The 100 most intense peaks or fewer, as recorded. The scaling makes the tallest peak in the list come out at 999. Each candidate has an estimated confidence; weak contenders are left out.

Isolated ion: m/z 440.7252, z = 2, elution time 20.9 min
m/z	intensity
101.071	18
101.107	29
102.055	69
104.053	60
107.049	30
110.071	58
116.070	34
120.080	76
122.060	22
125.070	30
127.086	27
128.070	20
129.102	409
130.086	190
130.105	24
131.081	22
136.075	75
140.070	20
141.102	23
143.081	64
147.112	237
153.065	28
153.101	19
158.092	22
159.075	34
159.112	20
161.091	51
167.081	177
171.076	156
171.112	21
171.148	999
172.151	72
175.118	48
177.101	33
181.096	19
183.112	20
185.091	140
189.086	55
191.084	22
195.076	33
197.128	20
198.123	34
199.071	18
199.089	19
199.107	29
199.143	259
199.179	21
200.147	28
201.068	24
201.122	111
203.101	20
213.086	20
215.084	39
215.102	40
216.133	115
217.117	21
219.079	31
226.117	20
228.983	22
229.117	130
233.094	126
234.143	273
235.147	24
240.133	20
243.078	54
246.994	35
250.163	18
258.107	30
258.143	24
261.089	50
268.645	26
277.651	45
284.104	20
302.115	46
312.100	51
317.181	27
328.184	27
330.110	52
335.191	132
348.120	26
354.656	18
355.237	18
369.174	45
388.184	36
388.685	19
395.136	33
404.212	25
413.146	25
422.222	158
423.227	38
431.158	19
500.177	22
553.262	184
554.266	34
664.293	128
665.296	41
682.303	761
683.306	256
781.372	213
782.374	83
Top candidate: VVEMSTSK
P(correct): 0.99
Precursor error: -1.5 ppm
Bonds covered: 7 of 7
Residues the ladder does not order: none
Interpreted peaks:
mz,ion
171.148,a2
682.303,y6
129.102,y1-H2O
234.143,y2
199.143,b2
683.306,y6 isotope
147.112,y1
781.372,y7
130.086,y1-NH3
553.262,y5
422.222,y4
171.076,int ST-H2O
335.191,y3
229.117,int VE
664.293,y6-H2O
233.094,int EM-CO
216.133,y2-H2O
201.122,int VE-CO
782.374,y7 isotope
172.151,a2 isotope
102.055,immonium E
104.053,immonium M
189.086,int ST
243.078,int EM-H2O
330.110,int EMS-H2O
161.091,int ST-CO
261.089,int EM
665.296,y6-H2O isotope
423.227,y4 isotope
554.266,y5 isotope
219.079,int MS
101.107,immonium K
200.147,b2 isotope
317.181,y3-H2O
328.184,b3
348.120,int EMS
404.212,y4-H2O
235.147,y2 isotope
130.105,y1-H2O isotope
201.068,int MS-H2O
191.084,int MS-CO
217.117,y2-NH3
203.101,y4-NH3(2+)

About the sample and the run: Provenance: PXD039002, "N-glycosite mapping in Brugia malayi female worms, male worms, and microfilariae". Sample from Brugia malayi. Sample details: material: microfilariae; time: microfilariae; treatment: PNGase F deglycosylation in 18O water; extract: total tryptic peptides (no enrichment). The proteins had been digested by trypsin. Instrument used: Q Exactive. Fragmentation used: HCD.